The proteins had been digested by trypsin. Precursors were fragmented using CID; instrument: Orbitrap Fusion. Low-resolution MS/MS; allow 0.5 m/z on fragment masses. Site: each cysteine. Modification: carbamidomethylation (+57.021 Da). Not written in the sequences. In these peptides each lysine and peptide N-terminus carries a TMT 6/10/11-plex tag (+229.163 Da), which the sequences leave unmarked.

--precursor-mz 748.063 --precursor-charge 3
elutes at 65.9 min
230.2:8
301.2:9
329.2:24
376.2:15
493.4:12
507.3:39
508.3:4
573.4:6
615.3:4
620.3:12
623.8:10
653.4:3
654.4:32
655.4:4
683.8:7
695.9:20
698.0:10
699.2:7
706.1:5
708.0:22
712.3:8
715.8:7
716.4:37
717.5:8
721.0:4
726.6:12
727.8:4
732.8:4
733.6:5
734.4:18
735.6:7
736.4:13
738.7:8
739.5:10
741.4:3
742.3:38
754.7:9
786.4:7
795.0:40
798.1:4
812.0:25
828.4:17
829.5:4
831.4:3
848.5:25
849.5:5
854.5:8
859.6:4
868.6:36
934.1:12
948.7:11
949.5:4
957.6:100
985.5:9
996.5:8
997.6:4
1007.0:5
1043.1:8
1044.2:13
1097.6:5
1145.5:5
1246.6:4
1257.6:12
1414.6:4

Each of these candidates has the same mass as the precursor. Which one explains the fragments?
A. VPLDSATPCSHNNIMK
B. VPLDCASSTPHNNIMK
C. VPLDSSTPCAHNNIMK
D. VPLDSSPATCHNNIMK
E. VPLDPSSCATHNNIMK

D fits best.

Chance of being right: 99%
Peak identities:
ion	m/z
a1	301.2
b1	329.2
y1	376.2
y6 2+	493.4
y2	507.3
y2 iso1	508.3
y7 2+	573.4
y3	620.3
y8 2+	623.8
b4	654.4
b4 iso1	655.4
b11 2+	698.0
y10 2+	708.0
y4-H2O	716.4
y4-H2O iso1	717.5
y4	734.4
y4 iso1	735.6
b5	741.4
precursor-H2O 3+	742.3
b12 2+	754.7
y12 2+	795.0
b13 2+	812.0
b6	828.4
b6 iso1	829.5
y5-NH3	831.4
y5	848.5
y5 iso1	849.5
b14-H2O 2+	859.6
b14 2+	868.6
b15 2+	934.1
y15 2+	957.6
y6	985.5
b8	996.5
b8 iso1	997.6
b9	1097.6
y7	1145.5
y8	1246.6
b10	1257.6
y10	1414.6